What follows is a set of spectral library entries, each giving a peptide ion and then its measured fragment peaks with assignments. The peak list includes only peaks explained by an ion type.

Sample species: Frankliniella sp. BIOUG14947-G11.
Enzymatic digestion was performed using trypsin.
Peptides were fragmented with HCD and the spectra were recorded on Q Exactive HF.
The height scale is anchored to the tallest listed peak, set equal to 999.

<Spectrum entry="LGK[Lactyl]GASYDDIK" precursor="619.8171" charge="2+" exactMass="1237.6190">
<peak_mz>868.404 371.228 740.345 1125.542 534.764 260.197 811.381 147.113 258.145 1068.521 375.223 129.102 653.312 130.086 490.250 610.810 961.420 329.182 499.286 171.113 143.118 979.438 315.166 481.155 136.076 471.292 428.250 386.203 242.186</peak_mz>
<RelativeIntensity>999 344 294 268 261 240 147 139 133 101 71 69 67 62 61 61 56 53 48 46 44 42 41 40 34 34 28 28 23</RelativeIntensity>
<ann>"y8" "b3" "y6" "y10" "y9++" "y2" "y7" "y1" "internal-GK[Lactyl]" "y9" "y3" "y1-H2O" "y5" "y1-NH3" "y4" "parent-H2O++" "b9-H2O" "internal-K[Lactyl]GA" "b5" "b2" "a2" "b9" "internal-GK[Lactyl]G" "internal-SYDD" "Imm-Y" "a5" "b4" "internal-GK[Lactyl]GA" "y2-H2O"</ann>
</Spectrum>
How sure: high